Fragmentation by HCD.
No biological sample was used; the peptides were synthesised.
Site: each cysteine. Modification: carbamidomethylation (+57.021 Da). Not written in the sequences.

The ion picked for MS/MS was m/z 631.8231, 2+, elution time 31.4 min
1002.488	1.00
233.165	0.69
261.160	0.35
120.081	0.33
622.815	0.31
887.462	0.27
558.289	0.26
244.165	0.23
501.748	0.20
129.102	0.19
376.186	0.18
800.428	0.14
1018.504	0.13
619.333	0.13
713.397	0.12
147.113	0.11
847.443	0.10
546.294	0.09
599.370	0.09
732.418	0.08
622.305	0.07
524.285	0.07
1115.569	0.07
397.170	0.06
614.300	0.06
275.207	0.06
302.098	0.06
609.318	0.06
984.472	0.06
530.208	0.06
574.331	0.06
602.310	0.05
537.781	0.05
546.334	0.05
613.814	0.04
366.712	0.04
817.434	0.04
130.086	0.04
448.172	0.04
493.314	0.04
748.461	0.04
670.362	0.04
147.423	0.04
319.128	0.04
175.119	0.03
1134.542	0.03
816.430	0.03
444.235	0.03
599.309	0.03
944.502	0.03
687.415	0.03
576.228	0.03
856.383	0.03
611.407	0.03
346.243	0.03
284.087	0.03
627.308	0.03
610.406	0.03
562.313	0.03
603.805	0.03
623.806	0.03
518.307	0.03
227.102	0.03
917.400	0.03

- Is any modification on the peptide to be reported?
  No modification to report.

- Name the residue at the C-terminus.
  K (lysine).

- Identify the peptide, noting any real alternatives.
  FLDSSGYFAKK
Confidence: 99%

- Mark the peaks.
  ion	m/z
immonium F	120.081
y1-H2O	129.102
y1-NH3	130.086
y1	147.113
a2	233.165
b2	261.160
y2	275.207
y3	346.243
b3	376.186
y8 2+	444.235
y4	493.314
y9 2+	501.748
y10 2+	558.289
prec-H2O 2+	622.815
y6	713.397
y7	800.428
y8	887.462
b8	917.400
y9-H2O	984.472
y9	1002.488
y10	1115.569

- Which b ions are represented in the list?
  b2, b3 and b8.

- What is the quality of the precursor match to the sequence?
  Since the calculated m/z is 631.8244, the error works out to -2.1 ppm.

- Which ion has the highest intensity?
  The m/z 1002.488 peak is y9, meaning the last 9 residues (DSSGYFAKK), charge 1+.